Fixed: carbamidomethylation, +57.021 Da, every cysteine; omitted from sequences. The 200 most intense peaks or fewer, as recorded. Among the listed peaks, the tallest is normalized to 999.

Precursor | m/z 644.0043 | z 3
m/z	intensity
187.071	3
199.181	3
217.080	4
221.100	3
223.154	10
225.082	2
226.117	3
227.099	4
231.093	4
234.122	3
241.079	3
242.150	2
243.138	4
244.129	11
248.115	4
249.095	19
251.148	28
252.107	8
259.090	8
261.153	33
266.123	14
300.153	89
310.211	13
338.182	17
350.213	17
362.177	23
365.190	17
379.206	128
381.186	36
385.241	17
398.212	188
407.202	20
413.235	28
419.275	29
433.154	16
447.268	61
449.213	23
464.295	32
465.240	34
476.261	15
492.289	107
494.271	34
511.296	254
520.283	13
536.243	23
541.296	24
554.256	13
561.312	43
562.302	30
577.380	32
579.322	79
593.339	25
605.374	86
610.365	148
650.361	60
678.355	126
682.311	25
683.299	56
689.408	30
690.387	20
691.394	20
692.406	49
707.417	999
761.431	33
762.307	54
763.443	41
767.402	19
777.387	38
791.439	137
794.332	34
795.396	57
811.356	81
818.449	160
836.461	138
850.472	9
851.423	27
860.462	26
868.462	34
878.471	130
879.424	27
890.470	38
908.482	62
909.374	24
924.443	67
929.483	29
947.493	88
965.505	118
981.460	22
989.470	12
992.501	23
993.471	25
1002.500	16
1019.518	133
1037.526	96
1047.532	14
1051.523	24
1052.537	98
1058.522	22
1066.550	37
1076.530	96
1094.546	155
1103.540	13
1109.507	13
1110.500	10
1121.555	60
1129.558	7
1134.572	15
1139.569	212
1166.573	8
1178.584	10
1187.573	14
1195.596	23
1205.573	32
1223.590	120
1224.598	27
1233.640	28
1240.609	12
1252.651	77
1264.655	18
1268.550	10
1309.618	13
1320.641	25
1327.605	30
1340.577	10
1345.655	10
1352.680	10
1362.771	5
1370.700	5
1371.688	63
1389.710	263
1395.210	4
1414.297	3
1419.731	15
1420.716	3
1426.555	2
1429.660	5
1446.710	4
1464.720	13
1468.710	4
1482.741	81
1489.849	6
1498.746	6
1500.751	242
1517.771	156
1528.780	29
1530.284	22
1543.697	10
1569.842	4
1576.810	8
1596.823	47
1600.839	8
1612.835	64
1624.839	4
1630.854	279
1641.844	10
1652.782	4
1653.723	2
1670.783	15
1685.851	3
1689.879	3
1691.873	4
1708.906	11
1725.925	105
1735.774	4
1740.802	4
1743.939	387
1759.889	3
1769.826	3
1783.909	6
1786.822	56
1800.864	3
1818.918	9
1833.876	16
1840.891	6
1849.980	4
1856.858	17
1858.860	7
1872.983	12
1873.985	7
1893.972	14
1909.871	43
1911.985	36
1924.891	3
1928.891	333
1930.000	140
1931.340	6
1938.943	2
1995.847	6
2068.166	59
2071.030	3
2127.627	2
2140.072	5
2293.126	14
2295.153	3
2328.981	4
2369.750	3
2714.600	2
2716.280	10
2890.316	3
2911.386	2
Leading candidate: GELIQHISSEEPVLHNK - 99%
PTMs: none
Mass error: -2.3 ppm
Bonds covered: 16 of 16
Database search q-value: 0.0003
Protein: L-lactate dehydrogenase (Ldhal6b, Q8BVP2)
Protein positions: 56-72
Taxon: Mus musculus
Measured neutral mass: 1928.991 Da
Residues whose order the peaks leave open: none
Labelled peaks:
y6+: 707.417
y15+: 1743.939
y14+: 1630.854
y12+: 1389.710
y4+: 511.296
y13-NH3+: 1500.751
y10+: 1139.569
y3+: 398.212
y7-H2O+: 818.449
y13+: 1517.771
b10+: 1094.546
y5+: 610.365
prec+: 1930.000
y7+: 836.461
b7+: 791.439
b8+: 878.471
internal IQH: 379.206
b6+: 678.355
b11+: 1223.590
b9+: 965.505
internal LIQH: 492.289
y15-H2O+: 1725.925
y9+: 1052.537
b10-H2O+: 1076.530
b3+: 300.153
b9-H2O+: 947.493
y11+: 1252.651
y14-H2O+: 1612.835
y12-H2O+: 1371.688
internal PVLH: 447.268
y10-H2O+: 1121.555
a6+: 650.361
internal PVLHN: 561.312
a7+: 763.443
a10+: 1066.550
y3-NH3+: 381.186
y4-NH3+: 494.271
y2+: 261.153
b11-H2O+: 1205.573
b4+: 413.235
internal HI: 251.148
b11+ isotope: 1224.598
b8-H2O+: 860.462
y5-NH3+: 593.339
b12+: 1320.641
b5+: 541.296
a11+: 1195.596
y6-NH3+: 690.387
a4+: 385.241
internal HIS: 338.182
internal LHN: 365.190
internal SSEE: 433.154
internal QH: 266.123
internal PVL: 310.211
y16+: 1872.983
y2-NH3+: 244.129
internal HI-CO: 223.154
a8+: 850.472
internal HN: 252.107
internal EE: 259.090
y16+ isotope: 1873.985
b16+: 1783.909
internal SE: 217.080
b2+: 187.071
internal IQ: 242.150

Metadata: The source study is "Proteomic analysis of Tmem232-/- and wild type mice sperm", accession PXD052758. Biological source: Mus musculus. Proteins were subjected to digestion with trypsin. Instrument = timsTOF Pro. Peaks come from MaxQuant's processed lists, in which most multiply charged fragments are given as 1+.